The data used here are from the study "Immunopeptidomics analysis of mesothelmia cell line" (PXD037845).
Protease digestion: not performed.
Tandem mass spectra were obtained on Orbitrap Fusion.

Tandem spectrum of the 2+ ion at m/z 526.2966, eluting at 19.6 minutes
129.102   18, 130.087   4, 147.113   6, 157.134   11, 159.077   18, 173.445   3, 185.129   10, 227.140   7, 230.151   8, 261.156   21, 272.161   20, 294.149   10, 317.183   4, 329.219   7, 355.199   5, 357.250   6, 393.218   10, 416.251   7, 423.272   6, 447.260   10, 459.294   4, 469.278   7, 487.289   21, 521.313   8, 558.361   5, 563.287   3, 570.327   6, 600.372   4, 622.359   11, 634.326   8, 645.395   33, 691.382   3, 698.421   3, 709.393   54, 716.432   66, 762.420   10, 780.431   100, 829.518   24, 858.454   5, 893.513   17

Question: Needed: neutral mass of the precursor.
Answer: In daltons, 1050.579, from (m/z − 1.00728) × 2.

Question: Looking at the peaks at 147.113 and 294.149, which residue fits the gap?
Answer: A gap of 147.036 fits methionine (M) with oxidation, residue mass 147.035.

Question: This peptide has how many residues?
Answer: 10 amino acid residues.

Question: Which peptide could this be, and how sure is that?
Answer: SAIASTKVM[+15.9949]K, probability 99%

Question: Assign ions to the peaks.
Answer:
y(1) 147.113
y(2) 294.149
y(3) 393.218
y(4) 521.313
y(5) 622.359
y(6) 709.393
y(6)^2 355.199
y(7) 780.431
y(8) 893.513
y(8)^2 447.260
b(2) 159.077
b(3) 272.161
y(1)-H2O 129.102
y(1)-NH3 130.087
y(2)-CH4SO 230.151
y(3)-CH4SO 329.219
y(5)-CH4SO 558.361
y(6)-CH4SO 645.395
y(6)-H2O 691.382
y(7)-CH4SO 716.432
y(7)-H2O 762.420
y(8)-CH4SO 829.518
int(AI-CO) 157.134
int(AI) 185.129
int(STK) 317.183
int(STKV) 416.251

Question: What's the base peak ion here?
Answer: The ion observed at m/z 780.431 is y(7). It represents the last 7 residues (ASTKVMK), charge 1+.

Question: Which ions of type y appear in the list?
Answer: y1, y2, y3, y4, y5, y6, y7 and y8.

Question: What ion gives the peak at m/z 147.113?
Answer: m/z 147.113 represents y(1), namely the last residue (K), charge 1+.

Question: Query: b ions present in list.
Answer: b2 and b3.